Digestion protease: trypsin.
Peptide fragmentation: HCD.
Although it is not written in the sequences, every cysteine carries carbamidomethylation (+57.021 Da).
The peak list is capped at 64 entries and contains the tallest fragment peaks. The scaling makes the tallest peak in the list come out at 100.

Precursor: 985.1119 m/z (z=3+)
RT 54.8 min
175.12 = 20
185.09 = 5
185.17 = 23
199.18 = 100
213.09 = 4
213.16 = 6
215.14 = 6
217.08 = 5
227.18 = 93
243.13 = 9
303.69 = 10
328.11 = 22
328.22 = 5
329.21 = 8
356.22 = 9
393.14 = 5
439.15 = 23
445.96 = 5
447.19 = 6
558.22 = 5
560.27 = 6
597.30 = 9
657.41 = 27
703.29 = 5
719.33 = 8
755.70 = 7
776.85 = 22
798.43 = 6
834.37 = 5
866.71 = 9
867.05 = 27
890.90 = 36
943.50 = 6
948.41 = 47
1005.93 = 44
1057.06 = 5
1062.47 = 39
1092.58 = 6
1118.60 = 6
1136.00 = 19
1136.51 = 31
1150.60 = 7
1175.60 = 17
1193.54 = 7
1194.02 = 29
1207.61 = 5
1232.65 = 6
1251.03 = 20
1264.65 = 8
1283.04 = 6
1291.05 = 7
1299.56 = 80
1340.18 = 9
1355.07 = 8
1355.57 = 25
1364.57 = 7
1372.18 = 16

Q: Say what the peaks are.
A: y1 = 175.12, y5 = 657.41, y5++ = 329.21, y9++ = 597.30, y11++ = 719.33, y12++ = 776.85, y13++ = 834.37, y14++ = 890.90, y15++ = 948.41, y16++ = 1005.93, y17++ = 1062.47, y18++ = 1136.00, y20++ = 1251.03, y21++ = 1299.56, y21+++ = 866.71, b2 = 227.18, b3 = 356.22, y21-NH3++ = 1291.05, y22-H2O++ = 1355.07, y22-NH3++ = 1355.57, a2 = 199.18, a3 = 328.22, PD-CO internal = 185.09, PD internal = 213.09, LE-CO internal = 215.14, DT internal = 217.08, LE internal = 243.13, PDD internal = 328.11, PDDFLD internal = 703.29, y21+++ M+1 = 867.05, y18++ M+1 = 1136.51

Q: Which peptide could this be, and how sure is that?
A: ILEPDDFLDDLDDEDYEEDTPKRR
Assignment confidence: 0.99